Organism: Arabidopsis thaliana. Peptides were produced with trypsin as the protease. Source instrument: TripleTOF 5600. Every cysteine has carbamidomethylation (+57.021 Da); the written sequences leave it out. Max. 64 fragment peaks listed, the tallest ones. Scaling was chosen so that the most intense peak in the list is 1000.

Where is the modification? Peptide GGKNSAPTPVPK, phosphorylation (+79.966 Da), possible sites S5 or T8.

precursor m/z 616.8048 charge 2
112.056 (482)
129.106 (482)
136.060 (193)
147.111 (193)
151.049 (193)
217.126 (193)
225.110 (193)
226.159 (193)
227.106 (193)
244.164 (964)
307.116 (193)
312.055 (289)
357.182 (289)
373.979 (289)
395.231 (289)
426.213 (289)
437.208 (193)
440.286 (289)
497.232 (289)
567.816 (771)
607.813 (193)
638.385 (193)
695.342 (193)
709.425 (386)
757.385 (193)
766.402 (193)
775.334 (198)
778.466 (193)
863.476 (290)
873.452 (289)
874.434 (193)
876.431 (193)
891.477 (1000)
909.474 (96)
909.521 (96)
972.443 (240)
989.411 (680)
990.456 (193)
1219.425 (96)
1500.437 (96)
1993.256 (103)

What is seen for y(6) at 638.385 and y(7) at 709.425 fits S5 and does not fit T8. The modification is assigned to S5: GGKNS[Phospho]APTPVPK.

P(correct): 0.98
Marked peaks: 891.48: b(10)-98, 244.16: y(2), 567.82: precursor-98(2+), 709.43: y(7), 357.18: b(4), 426.21: b(5)-98, 440.29: y(4), 972.44: y(9)-18, 147.11: y(1), 638.39: y(6), 695.34: b(8)-98, 876.43: y(8), 990.46: y(9)